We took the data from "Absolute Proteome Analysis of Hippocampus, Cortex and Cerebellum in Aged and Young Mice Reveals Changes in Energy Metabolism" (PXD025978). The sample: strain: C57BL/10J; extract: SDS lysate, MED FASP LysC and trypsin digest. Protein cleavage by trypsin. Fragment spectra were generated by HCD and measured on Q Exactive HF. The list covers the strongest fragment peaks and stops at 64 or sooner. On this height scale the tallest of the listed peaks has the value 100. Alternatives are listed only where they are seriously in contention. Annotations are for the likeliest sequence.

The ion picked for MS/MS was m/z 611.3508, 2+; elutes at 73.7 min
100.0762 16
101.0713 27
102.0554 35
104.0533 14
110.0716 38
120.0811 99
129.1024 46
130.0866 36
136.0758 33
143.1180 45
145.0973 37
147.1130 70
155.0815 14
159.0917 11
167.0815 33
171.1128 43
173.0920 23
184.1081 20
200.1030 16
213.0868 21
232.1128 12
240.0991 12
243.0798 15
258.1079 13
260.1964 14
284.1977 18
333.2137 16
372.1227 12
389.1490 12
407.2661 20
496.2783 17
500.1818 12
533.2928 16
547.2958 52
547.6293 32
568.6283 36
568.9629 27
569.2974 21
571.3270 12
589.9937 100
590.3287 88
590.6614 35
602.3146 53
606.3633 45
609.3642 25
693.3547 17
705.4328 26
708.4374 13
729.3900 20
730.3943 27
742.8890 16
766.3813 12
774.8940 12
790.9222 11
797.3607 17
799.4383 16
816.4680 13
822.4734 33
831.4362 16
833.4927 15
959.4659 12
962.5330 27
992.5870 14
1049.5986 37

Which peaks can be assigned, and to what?
y1: 147.1130
y1-H2O: 129.1024
y10: 1049.5986
a2: 145.0973
y1-NH3: 130.0866
y7: 822.4734
imm Y: 136.0758
y5: 609.3642
b2: 173.0920
y4: 496.2783
y3: 333.2137
y9: 992.5870
b2-H2O: 155.0815
y6: 708.4374

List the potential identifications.
ATGGLNVLYSVK [0.90]
Probable second peptide in the scan: QMEQVAQFLK, charge 2, m/z 611.32; its peaks: y2 260.1964, b3 389.1490, y3 407.2661, y5 606.3633, y6 705.4328, y7 833.4927, y8 962.5330